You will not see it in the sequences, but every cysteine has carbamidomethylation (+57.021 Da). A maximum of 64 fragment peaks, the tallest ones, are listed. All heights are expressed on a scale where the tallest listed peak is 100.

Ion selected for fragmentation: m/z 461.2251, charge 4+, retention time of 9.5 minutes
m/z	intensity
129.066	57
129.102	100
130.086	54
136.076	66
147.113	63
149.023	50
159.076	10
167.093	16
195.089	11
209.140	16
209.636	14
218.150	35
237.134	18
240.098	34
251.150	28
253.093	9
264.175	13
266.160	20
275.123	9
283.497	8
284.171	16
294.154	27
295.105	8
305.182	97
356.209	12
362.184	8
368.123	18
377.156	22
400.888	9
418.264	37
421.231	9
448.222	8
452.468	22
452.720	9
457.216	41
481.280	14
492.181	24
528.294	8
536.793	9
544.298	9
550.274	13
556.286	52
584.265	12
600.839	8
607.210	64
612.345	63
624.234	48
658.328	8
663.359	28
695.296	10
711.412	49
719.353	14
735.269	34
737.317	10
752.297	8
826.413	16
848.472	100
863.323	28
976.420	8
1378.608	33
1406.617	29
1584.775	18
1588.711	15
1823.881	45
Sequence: EQHDDQQLHVGHISAK [0.90]
Molecular formula: C77H120N26O27 | Cleavages seen: 9 of 15 | Neutral mass: 1840.871 Da | Order not fixed by the main ion series: E1-Q2, H3-Q7, G11-H12
Interpreted peaks:
- y1-H2O, 129.102
- y1-NH3, 130.086
- y1, 147.113
- internal SA, 159.076
- internal HV-CO, 209.140
- y4²⁺, 209.636
- y2, 218.150
- internal HV, 237.134
- b2-H2O, 240.098
- internal LH, 251.150
- internal HD, 253.093
- y8³⁺, 283.497
- y3, 305.182
- y7²⁺, 356.209
- b3-H2O, 377.156
- y4, 418.264
- y9²⁺, 481.280
- b4-H2O, 492.181
- y10-NH3²⁺, 536.793
- b5-H2O, 607.210
- y6, 612.345
- y7, 711.412
- b6-H2O, 735.269
- y8, 848.472
- b7-H2O, 863.323
- b8-H2O, 976.420
- b12-H2O, 1406.617
- y14, 1584.775
Looks chimeric with: HGVYVYIEHHK (3+, m/z 461.24): b2 195.089, y2 284.171, b3 294.154, y3 421.231, b4 457.216, y4 550.274, b5 556.286, y5 663.359, b6 719.353, y6 826.413

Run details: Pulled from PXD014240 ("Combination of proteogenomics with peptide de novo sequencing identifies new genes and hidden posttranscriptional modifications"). In terms of species, the sample is from Sordaria macrospora. Experimental condition: strain: R19027 (wild type); genotype: wild type; genome: PRJNA391581; material: mycelium; time: 7 days; medium: BMM liquid medium; method: trypsin digestion, pH 8. The digestion used trypsin.